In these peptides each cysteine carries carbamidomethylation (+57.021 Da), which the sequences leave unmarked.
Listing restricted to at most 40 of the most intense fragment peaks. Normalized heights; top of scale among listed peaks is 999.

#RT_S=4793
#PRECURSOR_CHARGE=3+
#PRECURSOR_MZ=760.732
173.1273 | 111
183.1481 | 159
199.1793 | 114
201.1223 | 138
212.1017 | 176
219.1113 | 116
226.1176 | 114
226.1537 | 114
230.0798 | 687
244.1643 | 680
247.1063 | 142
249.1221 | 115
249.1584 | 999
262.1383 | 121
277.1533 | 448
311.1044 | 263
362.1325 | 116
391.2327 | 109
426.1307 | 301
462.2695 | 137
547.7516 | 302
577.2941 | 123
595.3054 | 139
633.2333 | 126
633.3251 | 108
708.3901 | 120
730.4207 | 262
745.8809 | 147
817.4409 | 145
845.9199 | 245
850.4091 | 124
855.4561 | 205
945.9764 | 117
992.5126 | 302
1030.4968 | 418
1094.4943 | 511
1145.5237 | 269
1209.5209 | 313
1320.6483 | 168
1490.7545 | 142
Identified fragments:
y2 +DK	262.1383
y5 +GYL	595.3054
y6 +L	708.3901
y7 +F	855.4561
y8 +H	992.5126
y11 +DNV	1320.6483
y13 +GL	1490.7545
y13++	745.8809
y15++ +AE	845.9199
y17++ +SL	945.9764
b2 +YI	277.1533
y5-H2O	577.2941
a2	249.1584
Proposed sequence: YIISLAEGLDNVHFLGYLDK
ID confidence: 0.99
Modified residues: none; Explained intensity: 35%; Cleavages seen: 10 of 19; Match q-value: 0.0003; Order taken from the database: Y1-I2, S4-L5, A6-E7, G8-L9, D10-V12, G16-L18, D19-K20

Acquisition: Digested with trypsin. Spectra were acquired by HCD fragmentation; the instrument was Orbitrap Fusion Lumos.